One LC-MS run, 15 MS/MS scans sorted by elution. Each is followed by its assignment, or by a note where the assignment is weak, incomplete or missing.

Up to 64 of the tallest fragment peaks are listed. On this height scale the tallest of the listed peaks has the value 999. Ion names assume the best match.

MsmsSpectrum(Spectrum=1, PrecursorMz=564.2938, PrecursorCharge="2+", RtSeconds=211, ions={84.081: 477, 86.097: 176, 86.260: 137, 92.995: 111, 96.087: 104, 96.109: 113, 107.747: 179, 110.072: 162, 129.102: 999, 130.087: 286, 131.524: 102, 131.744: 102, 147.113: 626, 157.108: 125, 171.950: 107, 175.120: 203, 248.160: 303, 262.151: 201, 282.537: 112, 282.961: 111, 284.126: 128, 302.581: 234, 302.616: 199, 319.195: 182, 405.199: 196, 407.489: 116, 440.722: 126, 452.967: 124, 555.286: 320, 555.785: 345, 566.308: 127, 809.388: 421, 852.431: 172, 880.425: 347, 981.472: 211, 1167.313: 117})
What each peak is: {"immonium K-NH3": 84.081, "y1-H2O": 129.102, "y1-NH3": 130.087, "y1": 147.113, "y2": 248.160, "y3": 319.195, "b9^2": 405.199, "b10^2": 440.722, "parent-H2O^2": 555.286, "parent-NH3^2": 555.785, "b6": 566.308, "b9": 809.388, "a10": 852.431, "b10": 880.425, "b11": 981.472}
Match: RPSGPAGGEATK - highly likely
Mods: none; Calculated monoisotopic mass: 1126.5731 Da; Protein match: Eisosome protein 1 (ASPBRDRAFT_45014, A0A1L9UGF9); Measured neutral mass: 1126.573 Da

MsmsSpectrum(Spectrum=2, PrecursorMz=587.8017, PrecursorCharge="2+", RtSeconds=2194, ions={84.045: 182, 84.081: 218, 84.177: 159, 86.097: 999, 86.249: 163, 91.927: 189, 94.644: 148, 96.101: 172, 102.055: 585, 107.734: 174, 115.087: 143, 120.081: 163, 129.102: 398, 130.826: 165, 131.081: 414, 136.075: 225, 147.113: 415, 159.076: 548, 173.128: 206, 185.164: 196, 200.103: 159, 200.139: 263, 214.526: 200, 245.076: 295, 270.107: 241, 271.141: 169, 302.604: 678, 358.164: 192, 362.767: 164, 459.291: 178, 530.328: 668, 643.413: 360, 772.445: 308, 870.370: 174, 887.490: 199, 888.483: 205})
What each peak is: {"immonium E-H2O": 84.045, "immonium K-NH3": 84.081, "immonium L/I": 86.097, "immonium E": 102.055, "y1-H2O": 129.102, "a2": 131.081, "y1": 147.113, "b2": 159.076, "internal AQ": 200.103, "internal ED": 245.076, "b3-H2O": 270.107, "internal AQA": 271.141, "y4": 459.291, "y5": 530.328, "y6": 643.413, "y8": 887.490}
Match: ASEDEIAQAIK - almost certain
Mods: none; Calculated monoisotopic mass: 1173.5877 Da; Protein match: glycine--tRNA ligase (ASPBRDRAFT_58086, A0A1L9UB14); Measured neutral mass: 1173.589 Da

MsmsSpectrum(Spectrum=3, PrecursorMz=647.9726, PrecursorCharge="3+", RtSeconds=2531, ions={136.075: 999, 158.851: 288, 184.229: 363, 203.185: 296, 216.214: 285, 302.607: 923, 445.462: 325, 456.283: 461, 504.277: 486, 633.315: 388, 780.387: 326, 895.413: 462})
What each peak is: {"immonium Y": 136.075, "b4": 456.283, "y5": 504.277, "y6": 633.315, "y7": 780.387, "y8": 895.413}
Match: KVEVPDTDYDFETANAK - highly likely
Mods: none; Calculated monoisotopic mass: 1940.9004 Da; Protein match: FFD box profile domain-containing protein (ASPBRDRAFT_194609, A0A1L9UPZ4); Measured neutral mass: 1940.896 Da

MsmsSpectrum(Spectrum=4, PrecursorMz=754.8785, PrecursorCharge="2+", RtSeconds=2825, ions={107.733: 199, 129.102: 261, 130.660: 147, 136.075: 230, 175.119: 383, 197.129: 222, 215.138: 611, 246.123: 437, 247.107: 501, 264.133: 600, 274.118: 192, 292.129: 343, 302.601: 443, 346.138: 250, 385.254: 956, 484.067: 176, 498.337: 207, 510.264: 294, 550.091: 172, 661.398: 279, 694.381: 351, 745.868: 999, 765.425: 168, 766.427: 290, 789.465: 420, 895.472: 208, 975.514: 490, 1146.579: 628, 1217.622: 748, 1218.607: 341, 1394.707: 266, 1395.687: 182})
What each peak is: {"immonium Y": 136.075, "y1": 175.119, "a2": 264.133, "b2-H2O": 274.118, "b2": 292.129, "b3-NH3": 346.138, "y3": 385.254, "y4": 498.337, "y5": 661.398, "parent-H2O^2": 745.868, "y6": 789.465, "y8": 975.514, "y10": 1146.579, "y11": 1217.622}
Match: QYAGNGEQYLPLR - almost certain
Mods: none; Calculated monoisotopic mass: 1507.7419 Da; Protein match: MGS-like domain-containing protein (ASPBRDRAFT_44222, A0A1L9UI06); Measured neutral mass: 1507.742 Da

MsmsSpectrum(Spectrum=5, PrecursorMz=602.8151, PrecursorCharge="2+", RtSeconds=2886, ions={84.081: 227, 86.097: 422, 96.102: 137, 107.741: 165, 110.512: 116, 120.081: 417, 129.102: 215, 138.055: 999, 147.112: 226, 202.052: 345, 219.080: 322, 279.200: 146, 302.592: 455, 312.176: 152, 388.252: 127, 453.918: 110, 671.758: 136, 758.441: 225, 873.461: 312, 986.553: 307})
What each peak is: {"immonium K-NH3": 84.081, "immonium L/I": 86.097, "y1-H2O": 129.102, "y1": 147.112, "b2": 219.080, "y4": 388.252, "y8": 758.441, "y9": 873.461, "y10": 986.553}
Match: AM[Oxidation]LDAGEIAGLK - highly likely
Mods: oxidation on M2; Calculated monoisotopic mass: 1203.6169 Da; Protein match: Uncharacterized protein (ASPBRDRAFT_671211, A0A1L9UPN0); Measured neutral mass: 1203.616 Da

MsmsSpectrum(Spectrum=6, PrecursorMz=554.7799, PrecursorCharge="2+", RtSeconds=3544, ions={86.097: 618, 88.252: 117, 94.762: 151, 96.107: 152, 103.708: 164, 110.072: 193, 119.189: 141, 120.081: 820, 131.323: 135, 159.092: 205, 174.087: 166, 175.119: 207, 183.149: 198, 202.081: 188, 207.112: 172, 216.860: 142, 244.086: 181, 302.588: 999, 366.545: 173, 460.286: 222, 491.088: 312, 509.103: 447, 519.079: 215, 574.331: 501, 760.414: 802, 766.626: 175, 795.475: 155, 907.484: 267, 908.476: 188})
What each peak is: {"immonium L/I": 86.097, "immonium F": 120.081, "immonium W": 159.092, "a2": 174.087, "y1": 175.119, "b2": 202.081, "y4": 460.286, "y5": 574.331, "y6": 760.414, "y7": 907.484}
Match: NSFWNALTR - almost certain
Mods: none; Calculated monoisotopic mass: 1107.5461 Da; Protein match: Trehalase (ASPBRDRAFT_120012, A0A1L9US54); Measured neutral mass: 1107.545 Da

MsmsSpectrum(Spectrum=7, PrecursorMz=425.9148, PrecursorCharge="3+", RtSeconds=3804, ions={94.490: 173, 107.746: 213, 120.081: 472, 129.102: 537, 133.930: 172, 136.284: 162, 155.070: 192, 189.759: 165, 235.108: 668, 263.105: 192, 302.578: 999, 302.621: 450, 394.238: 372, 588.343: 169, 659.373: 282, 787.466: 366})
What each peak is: {"immonium F": 120.081, "a2": 235.108, "b2": 263.105, "y6^2": 394.238, "y5": 659.373, "y6": 787.466}
Match: DFLLKEELLR - highly likely
Mods: none; Calculated monoisotopic mass: 1274.7234 Da; Protein match: ATP-dependent RNA helicase SUB2 (ASPBRDRAFT_129965, A0A1L9UE91); Measured neutral mass: 1274.723 Da

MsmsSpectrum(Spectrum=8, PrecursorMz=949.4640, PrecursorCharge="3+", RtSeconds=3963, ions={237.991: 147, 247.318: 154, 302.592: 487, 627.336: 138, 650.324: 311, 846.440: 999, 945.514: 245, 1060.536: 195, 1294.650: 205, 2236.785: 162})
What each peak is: {"y6": 650.324, "y8": 846.440, "y9": 945.514, "y10": 1060.536, "y12": 1294.650}
Match: TIHSWQDGETVQAVAYDVPVPGYGTR - about even
Measured neutral mass: 2845.370 Da

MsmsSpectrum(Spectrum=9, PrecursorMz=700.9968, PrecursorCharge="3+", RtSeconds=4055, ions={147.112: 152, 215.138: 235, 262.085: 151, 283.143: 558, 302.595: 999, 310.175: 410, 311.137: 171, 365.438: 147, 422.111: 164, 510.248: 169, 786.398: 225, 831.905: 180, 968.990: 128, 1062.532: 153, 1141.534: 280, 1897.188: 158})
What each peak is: {"y1": 147.112, "a2": 283.143, "y2": 310.175, "b2": 311.137, "y4": 510.248, "y6": 786.398}
Match: YFELENDKFEYLAEYK - highly likely
Mods: none; Calculated monoisotopic mass: 2099.9728 Da; Protein match: Coronin (ASPBRDRAFT_665186, A0A1L9UYF9); Measured neutral mass: 2099.969 Da

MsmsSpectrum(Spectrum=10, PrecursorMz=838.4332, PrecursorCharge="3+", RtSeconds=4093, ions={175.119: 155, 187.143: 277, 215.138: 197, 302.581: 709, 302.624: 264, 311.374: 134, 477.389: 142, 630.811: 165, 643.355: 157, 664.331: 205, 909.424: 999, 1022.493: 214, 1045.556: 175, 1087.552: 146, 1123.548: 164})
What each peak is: {"y1": 175.119, "a2": 187.143, "b2": 215.138, "y6": 664.331, "y9": 909.424, "b9": 1045.556, "y11": 1123.548}
Match: TIYVKPDDIVM[Oxidation]VTLGSTTSATER - highly likely
Mods: oxidation on M11; Calculated monoisotopic mass: 2512.2731 Da; Protein match: Oleate hydratase (ASPBRDRAFT_133809, A0A1L9U9A2); Measured neutral mass: 2512.278 Da

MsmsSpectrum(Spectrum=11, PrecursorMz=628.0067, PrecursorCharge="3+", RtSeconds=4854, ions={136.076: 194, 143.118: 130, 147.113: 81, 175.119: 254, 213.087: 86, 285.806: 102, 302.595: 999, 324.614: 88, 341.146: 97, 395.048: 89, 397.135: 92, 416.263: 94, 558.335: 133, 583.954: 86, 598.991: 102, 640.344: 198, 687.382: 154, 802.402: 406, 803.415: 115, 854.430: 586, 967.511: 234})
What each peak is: {"y1": 175.119, "internal PD": 213.087, "y4": 416.263, "y6": 558.335, "b6": 640.344, "y7": 687.382, "y8": 802.402, "b8": 854.430, "b9": 967.511}
Match: RLPDSAVDLIDEAAAAVR - highly likely
Mods: none; Calculated monoisotopic mass: 1880.9956 Da; Protein match: Clp R domain-containing protein (ASPBRDRAFT_442369, A0A1L9URA5); Measured neutral mass: 1880.998 Da

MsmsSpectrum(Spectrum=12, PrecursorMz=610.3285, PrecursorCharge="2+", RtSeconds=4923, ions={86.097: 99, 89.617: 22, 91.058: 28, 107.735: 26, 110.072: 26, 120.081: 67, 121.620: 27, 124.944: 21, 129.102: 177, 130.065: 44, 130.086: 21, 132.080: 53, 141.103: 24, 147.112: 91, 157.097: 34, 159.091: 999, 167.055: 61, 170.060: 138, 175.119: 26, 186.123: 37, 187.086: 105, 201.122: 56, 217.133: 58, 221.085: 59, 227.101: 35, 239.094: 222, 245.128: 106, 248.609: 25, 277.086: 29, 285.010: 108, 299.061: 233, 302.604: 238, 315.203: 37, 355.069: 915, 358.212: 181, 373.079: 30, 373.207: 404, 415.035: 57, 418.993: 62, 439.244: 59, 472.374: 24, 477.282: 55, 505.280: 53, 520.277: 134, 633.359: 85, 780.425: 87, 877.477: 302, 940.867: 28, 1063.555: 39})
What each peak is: {"immonium L/I": 86.097, "immonium F": 120.081, "a2": 129.102, "y1-NH3": 130.086, "y1": 147.112, "b2": 157.097, "immonium W": 159.091, "internal PF-CO": 217.133, "internal PE": 227.101, "internal PF": 245.128, "internal PFL": 358.212, "y3": 373.207, "y7^2": 439.244, "internal PFLF": 505.280, "y4": 520.277, "y5": 633.359, "y6": 780.425, "y7": 877.477, "y8": 1063.555}
Match: GVWPFLFPEK - almost certain
Mods: none; Calculated monoisotopic mass: 1218.6437 Da; Protein match: Pyruvate kinase (ASPBRDRAFT_29814, A0A1L9UMT3); Measured neutral mass: 1218.642 Da

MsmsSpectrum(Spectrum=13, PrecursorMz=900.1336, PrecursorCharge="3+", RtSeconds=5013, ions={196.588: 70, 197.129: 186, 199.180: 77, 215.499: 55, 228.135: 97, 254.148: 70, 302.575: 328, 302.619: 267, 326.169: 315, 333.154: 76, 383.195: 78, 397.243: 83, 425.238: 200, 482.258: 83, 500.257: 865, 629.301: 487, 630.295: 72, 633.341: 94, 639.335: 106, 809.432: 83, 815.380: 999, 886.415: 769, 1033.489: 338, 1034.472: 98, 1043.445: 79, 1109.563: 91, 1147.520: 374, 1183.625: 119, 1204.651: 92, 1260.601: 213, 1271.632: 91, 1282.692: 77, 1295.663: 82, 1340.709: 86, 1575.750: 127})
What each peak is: {"internal VP": 197.129, "internal IN": 228.135, "b3": 254.148, "internal PVE": 326.169, "internal NFA": 333.154, "internal VPVE": 425.238, "b5": 482.258, "y5": 500.257, "y6": 629.301, "internal PVEVVD": 639.335, "y7": 815.380, "y8": 886.415, "y9": 1033.489, "y10": 1147.520, "y11": 1260.601, "y23^2": 1271.632, "y14": 1575.750}
Match: GVPVEVVDSLKDTVINFAWEPNGGR - highly likely
Mods: none; Calculated monoisotopic mass: 2697.3762 Da; Protein match: Eukaryotic translation initiation factor 3 subunit B (PRT1, A0A1L9UT52); Measured neutral mass: 2697.379 Da

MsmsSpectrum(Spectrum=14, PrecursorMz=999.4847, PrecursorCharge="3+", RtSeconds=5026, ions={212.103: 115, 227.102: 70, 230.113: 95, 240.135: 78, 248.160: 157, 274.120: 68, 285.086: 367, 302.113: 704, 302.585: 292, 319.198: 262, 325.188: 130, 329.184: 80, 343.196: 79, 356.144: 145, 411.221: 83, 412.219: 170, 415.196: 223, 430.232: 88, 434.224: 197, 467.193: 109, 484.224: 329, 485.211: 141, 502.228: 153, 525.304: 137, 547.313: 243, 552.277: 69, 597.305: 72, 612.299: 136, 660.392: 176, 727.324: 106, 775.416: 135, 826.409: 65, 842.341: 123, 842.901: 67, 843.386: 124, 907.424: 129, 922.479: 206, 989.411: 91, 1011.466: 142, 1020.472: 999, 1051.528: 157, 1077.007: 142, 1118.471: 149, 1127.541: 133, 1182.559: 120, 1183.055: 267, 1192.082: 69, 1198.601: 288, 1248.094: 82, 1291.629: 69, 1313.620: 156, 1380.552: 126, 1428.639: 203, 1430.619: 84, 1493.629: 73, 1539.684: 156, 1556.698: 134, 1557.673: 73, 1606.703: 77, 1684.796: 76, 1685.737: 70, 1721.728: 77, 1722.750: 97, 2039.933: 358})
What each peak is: {"internal QT-H2O": 212.103, "internal PE": 227.102, "internal QT": 230.113, "y2": 248.160, "a2": 274.120, "b2": 302.113, "y3": 319.198, "internal IQT-H2O": 325.188, "internal SIQ": 329.184, "internal IQT": 343.196, "internal PEE": 356.144, "b3": 415.196, "y4": 434.224, "b4-H2O": 484.224, "b4": 502.228, "y5": 547.313, "b5-H2O": 597.305, "internal PEEKQ": 612.299, "y6": 660.392, "internal PEEKQD": 727.324, "y7": 775.416, "b7-H2O": 826.409, "y14^2": 842.901, "y15^2": 907.424, "y8": 922.479, "y17-H2O^2": 1011.466, "y17^2": 1020.472, "y9": 1051.528, "y18^2": 1077.007, "y19^2": 1127.541, "y20-H2O^2": 1182.559, "y20-NH3^2": 1183.055, "y10": 1198.601, "y21^2": 1248.094, "y22^2": 1291.629, "y11": 1313.620, "y12": 1428.639, "y13-NH3": 1539.684, "y13": 1556.698, "y14": 1684.796, "y17": 2039.933}
Match: WDLSIQTIPEEKQDDFEFDILDATK - almost certain
Mods: none; Calculated monoisotopic mass: 2995.4339 Da; Protein match: Catalase (ASPBRDRAFT_130627, A0A1L9UD77); Measured neutral mass: 2995.432 Da

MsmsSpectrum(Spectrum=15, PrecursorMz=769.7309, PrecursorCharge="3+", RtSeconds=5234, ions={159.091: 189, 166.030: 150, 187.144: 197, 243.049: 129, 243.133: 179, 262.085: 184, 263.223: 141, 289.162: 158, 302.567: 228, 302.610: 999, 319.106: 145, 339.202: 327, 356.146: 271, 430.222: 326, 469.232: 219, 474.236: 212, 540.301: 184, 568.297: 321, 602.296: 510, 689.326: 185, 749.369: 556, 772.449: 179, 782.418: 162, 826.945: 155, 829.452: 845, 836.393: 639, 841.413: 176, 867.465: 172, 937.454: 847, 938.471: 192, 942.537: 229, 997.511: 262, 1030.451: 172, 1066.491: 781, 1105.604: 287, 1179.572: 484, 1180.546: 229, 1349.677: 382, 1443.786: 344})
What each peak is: {"internal LE": 243.133, "b2": 262.085, "y3": 289.162, "b3": 319.106, "y9^2": 469.232, "y5": 474.236, "b6": 602.296, "b7": 689.326, "y7": 749.369, "y8": 836.393, "b9-H2O": 841.413, "y9": 937.454, "b11-H2O": 997.511, "y10": 1066.491, "y11": 1179.572, "y13": 1349.677}
Match: C[Carbamidomethyl]TGVALSVAVGLLETSFQNAGGR - almost certain
Mods: carbamidomethylation on C1; Calculated monoisotopic mass: 2306.1689 Da; Protein match: Protein transport protein SEC23 (ASPBRDRAFT_118387, A0A1L9UTT4); Measured neutral mass: 2306.171 Da

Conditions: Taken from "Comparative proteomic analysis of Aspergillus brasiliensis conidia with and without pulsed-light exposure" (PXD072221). This sample is of Aspergillus brasiliensis CBS 101740 origin. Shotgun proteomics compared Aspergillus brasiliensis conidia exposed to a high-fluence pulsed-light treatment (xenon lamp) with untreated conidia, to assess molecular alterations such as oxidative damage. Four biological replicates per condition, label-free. The protein sample was treated with trypsin for digestion. MS instrument: Q Exactive HF.